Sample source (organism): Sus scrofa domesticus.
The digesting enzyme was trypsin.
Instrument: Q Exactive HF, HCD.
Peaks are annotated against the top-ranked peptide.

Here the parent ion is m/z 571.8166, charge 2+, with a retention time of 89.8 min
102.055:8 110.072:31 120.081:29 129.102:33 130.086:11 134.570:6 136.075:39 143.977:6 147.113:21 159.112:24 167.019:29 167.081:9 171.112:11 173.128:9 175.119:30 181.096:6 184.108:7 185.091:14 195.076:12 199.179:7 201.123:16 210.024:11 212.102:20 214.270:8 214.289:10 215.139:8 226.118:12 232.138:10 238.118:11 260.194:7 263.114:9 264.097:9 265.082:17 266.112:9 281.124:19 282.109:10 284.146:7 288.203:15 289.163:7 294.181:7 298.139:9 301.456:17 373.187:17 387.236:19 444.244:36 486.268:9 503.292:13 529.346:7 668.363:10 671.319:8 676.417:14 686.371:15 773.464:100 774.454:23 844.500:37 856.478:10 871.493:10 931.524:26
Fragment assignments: 175.12 -> y1, 288.20 -> y2, 529.35 -> y4, 676.42 -> y5, 773.46 -> y6, 387.24 -> y6^2+, 844.50 -> y7, 931.52 -> y8, 212.10 -> b2, 195.08 -> b2-NH3, 281.12 -> b3-H2O, 282.11 -> b3-NH3, 184.11 -> a2, 373.19 -> internal PFQ, 486.27 -> internal PFQI, 120.08 -> immonium F
Assignment: NPSAPFQIIR (prob. 99%)
Modifications: none | Monoisotopic mass: 1141.6244 Da | Precursor mass error: -5.0 ppm | Intensity explained: 39% | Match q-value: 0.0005 | Neutral mass: 1141.619 Da | Order not fixed by the main ion series: N1-P2, Q7-I8